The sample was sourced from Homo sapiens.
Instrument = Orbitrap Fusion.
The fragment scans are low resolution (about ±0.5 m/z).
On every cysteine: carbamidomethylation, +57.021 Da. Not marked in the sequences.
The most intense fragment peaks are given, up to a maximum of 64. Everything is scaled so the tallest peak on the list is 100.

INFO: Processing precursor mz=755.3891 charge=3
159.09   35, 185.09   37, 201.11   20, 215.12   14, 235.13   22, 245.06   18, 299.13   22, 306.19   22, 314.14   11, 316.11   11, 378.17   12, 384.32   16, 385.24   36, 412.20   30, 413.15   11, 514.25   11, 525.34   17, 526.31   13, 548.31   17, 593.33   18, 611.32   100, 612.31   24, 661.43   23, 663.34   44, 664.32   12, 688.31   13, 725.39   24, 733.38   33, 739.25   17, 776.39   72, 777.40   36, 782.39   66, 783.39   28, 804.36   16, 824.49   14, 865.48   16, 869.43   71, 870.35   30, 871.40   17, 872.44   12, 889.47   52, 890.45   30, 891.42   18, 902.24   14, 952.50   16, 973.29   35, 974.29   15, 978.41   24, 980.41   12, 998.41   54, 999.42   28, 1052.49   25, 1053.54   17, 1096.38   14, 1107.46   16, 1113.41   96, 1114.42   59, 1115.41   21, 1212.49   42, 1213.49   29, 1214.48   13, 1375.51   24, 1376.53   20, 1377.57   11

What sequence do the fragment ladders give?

At charge 3+, a precursor m/z of 755.3891 gives a neutral mass of 2263.145 Da.

y ions, from the C-terminus, starting at water plus a proton (19.018):
y ion 185.09: +166.07 = a gap, not read here
y ion 385.24: +200.15 = a mass that would fit A + E, or L/I + S, or T + V
y ion 514.25: +129.01 = E
y ion 611.32: +97.07 = P
y ion 725.39: +114.07 = N
y ion 782.39: +57.00 = G
y ion 869.43: +87.04 = S
y ion 998.41: +128.98 = E
y ion 1113.41: +115.00 = D
y ion 1212.49: +99.08 = V
y ion 1375.51: +163.02 = Y
The whole peptide (MH+) lies 888.64 above the last y ion, matching a gap, not read here

b series | from N-terminus | start H+ (1.007):
b ion 663.34: +662.33 = a gap, not read here
b ion 776.39: +113.05 = L/I
b ion 889.47: +113.08 = L/I
b ion 1052.49: +163.02 = Y

Reading, N- to C-terminus: (662.33 Da)LLYVDESGNPE(200.15 Da)(166.07 Da) (unresolved stretches are given as masses). Each L may be isoleucine.

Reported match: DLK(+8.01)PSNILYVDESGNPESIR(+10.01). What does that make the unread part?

Gap 662.33 -> DLK(+8.01)PSN (662.348)
Gap 200.15 -> SI (200.116)
Gap 166.07 -> R(+10.01) (166.109)
Whole peptide: calculated 2263.145 Da, measured 2263.145.

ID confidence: 0.99
Annotated peaks:
185.09,y1
201.11,a2
306.19,y5^2
385.24,y3
514.25,y4
548.31,y10-18^2
593.33,y5-18
611.32,y5
612.31,y5 13C
663.34,b6
664.32,b6 13C
688.31,y12^2
725.39,y6
776.39,b7
777.40,b7 13C
782.39,y7
783.39,y7 13C
869.43,y8
870.35,y8 13C
889.47,b8
890.45,b8 13C
902.24,y16^2
980.41,y9-18
998.41,y9
999.42,y9 13C
1052.49,b9
1053.54,b9 13C
1113.41,y10
1114.42,y10 13C
1212.49,y11
1213.49,y11 13C
1375.51,y12
1376.53,y12 13C